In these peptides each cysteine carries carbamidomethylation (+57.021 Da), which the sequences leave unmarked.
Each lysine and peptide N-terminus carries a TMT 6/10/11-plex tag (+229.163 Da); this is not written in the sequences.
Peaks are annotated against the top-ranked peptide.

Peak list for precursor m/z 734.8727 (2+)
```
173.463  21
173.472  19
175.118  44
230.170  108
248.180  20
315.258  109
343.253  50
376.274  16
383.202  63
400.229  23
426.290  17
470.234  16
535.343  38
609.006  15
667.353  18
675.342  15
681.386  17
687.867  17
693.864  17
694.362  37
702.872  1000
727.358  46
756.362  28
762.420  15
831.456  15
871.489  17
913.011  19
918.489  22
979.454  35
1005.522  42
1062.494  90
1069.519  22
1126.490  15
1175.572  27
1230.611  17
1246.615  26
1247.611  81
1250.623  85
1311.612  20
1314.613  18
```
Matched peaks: [(175.118, "y1"), (230.170, "whole tag"), (315.258, "a1"), (343.253, "b1"), (383.202, "y3-NH3"), (400.229, "y3"), (426.290, "b2-CH4SO"), (470.234, "y4-NH3"), (702.872, "precursor-CH4SO^2+"), (831.456, "b5-CH4SO"), (918.489, "b6-CH4SO"), (979.454, "y8"), (1005.522, "b7-CH4SO"), (1062.494, "y9-CH4SO"), (1069.519, "b7"), (1126.490, "y9")]
Potential peptides:
* IM[+15.9949]YNQSSPQR (confidence 0.90)
Calculated monoisotopic mass: 1467.7343 Da
Precursor mass error: -2.4 ppm
Explained intensity: 72%
Bond coverage: 4 of 9
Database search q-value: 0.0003
Neutral mass: 1467.731 Da
Order not shown by the fragments: Y3-S7, P8-Q9

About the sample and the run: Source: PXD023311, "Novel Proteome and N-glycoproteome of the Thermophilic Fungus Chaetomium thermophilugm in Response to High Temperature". Source species: Thermochaetoides thermophila. Recorded for this sample: strain: CGMCC 3.17990; material: mycelium; medium: CCM medium; time: 3 days growth; temperature: 30, 50 and 55 °C mixed in one TMT set; fraction: 17. Proteins were subjected to digestion with trypsin. Instrument: Q Exactive Plus; fragmentation: HCD.